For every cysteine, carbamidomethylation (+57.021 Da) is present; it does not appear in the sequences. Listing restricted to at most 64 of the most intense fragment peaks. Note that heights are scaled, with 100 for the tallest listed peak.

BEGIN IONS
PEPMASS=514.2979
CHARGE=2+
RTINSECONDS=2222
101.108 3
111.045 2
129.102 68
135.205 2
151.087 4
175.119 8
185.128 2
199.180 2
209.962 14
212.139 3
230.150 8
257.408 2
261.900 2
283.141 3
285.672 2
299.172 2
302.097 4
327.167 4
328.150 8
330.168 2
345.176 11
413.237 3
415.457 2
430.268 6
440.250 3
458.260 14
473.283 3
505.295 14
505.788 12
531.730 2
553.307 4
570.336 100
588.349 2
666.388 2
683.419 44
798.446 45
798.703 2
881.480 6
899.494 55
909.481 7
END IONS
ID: KTDLPGQIR 99%
Calculated mass: 1026.5822 Da
Precursor mass error: -0.9 ppm
Share of listed intensity explained: 75%
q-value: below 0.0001
Species: Liquorilactobacillus hordei
Measured neutral mass: 1026.581 Da
Order taken from the database: G6-I8
Annotated peaks: 175.12 -> y1 | 473.28 -> y4 | 570.34 -> y5 | 285.67 -> y5^2 | 683.42 -> y6 | 798.45 -> y7 | 899.49 -> y8 | 230.15 -> b2 | 345.18 -> b3 | 458.26 -> b4 | 553.31 -> y5-NH3 | 666.39 -> y6-NH3 | 881.48 -> y8-H2O | 212.14 -> b2-H2O | 327.17 -> b3-H2O | 328.15 -> b3-NH3 | 440.25 -> b4-H2O | 101.11 -> a1 | 430.27 -> a4 | 505.30 -> precursor-H2O^2 | 505.79 -> precursor-NH3^2 | 283.14 -> int(PGQ) | 299.17 -> int(GQI) | 330.17 -> int(TDL)

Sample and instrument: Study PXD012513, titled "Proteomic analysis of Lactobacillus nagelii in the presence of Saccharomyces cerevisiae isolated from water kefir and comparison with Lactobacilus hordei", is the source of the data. Sample conditions: organism: Liquorilactobacillus hordei; strain: TMW 1.1822; material: whole culture cells; treatment: none (single culture); time: 10 hour; medium: water kefir medium. Digestion protease: trypsin. Acquisition: HCD on Q Exactive HF.